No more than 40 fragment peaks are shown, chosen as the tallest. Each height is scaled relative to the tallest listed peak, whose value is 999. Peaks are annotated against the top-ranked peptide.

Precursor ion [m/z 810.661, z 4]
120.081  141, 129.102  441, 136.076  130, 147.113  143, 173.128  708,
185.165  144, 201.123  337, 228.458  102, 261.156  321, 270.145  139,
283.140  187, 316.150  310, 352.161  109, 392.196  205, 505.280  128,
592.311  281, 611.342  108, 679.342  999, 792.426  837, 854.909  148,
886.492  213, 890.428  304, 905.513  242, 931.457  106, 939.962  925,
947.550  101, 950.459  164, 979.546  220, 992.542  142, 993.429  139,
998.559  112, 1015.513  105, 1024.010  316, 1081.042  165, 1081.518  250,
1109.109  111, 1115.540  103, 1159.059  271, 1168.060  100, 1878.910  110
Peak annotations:
| m/z | ion |
|---|---|
| 147.113 | y1 +K |
| 261.156 | y2 +N |
| 392.196 | y3 +M |
| 505.280 | y4 +L |
| 592.311 | y5 +S |
| 679.342 | y6 +S |
| 792.426 | y7 +L |
| 905.513 | y8 +L |
| 992.542 | y9 +S |
| 201.123 | b2 +SL |
| 316.150 | b3 +D |
| 886.492 | b8 |
| 854.909 | b16^2+ |
| 890.428 | b17^2+ +A |
| 1878.910 | b18 +V |
| 939.962 | b18^2+ |
| 1024.010 | b20^2+ +PA |
| 1168.060 | b23^2+ +NSS |
| 129.102 | y1-H2O |
| 611.342 | b6-H2O |
| 931.457 | b18-NH3^2+ |
| 1115.540 | b22-H2O^2+ |
| 1159.059 | b23-H2O^2+ |
| 173.128 | a2 |
| 283.140 | int(PAN) |
Top hit: SLDLTVKEPSNESNGHAVPANSSLLSSLMNK (99%)
Formula: C136H227N39O50S
Calculated mass: 3238.6140 Da
Intensity explained: 79%
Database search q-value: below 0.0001
From protein: Zinc finger protein castor homolog 1 (CASZ1, Q86V15)
Taxon: Homo sapiens
Order taken from the database: S1-L2, L4-E8, P9-H16, P19-A20, N21-S22

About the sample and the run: Sample from Homo sapiens. Recorded for this sample: strain: HEK-293T; material: nuclear extract; extract: mNeonGreen-Trap immunoprecipitation. For digestion, trypsin was used. Spectra were acquired by HCD fragmentation; the instrument was Orbitrap Exploris 480.